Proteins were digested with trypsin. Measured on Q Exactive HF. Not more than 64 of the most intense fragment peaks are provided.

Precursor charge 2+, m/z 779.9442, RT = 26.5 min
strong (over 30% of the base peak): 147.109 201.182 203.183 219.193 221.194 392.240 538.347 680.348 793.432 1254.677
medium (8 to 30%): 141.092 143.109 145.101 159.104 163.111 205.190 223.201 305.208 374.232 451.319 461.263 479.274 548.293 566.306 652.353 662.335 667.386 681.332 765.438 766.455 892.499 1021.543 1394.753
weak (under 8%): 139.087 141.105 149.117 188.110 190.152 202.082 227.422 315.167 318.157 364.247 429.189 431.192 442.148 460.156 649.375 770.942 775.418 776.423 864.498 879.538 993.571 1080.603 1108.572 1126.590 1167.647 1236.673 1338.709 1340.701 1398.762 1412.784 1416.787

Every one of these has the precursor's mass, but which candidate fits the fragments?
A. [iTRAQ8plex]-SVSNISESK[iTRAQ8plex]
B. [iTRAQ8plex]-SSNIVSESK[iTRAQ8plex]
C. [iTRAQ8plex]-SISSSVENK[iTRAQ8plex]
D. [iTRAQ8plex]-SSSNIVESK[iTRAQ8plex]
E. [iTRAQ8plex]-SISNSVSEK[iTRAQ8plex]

Best fit: D

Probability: 0.99
Annotated peaks: 202.082 int(SN); 305.208 tag ion; 315.167 int(SNI); 364.247 a1; 392.240 b1; 451.319 y1; 461.263 b2-H2O; 479.274 b2; 538.347 y2; 548.293 b3-H2O; 566.306 b3; 649.375 y3-H2O; 652.353 a4; 662.335 b4-H2O; 667.386 y3; 680.348 b4; 765.438 a5; 766.455 y4; 770.942 precursor-H2O^2; 775.418 b5-H2O; 793.432 b5; 864.498 a6; 879.538 y5; 892.499 b6; 993.571 y6; 1021.543 b7; 1080.603 y7; 1108.572 b8; 1167.647 y8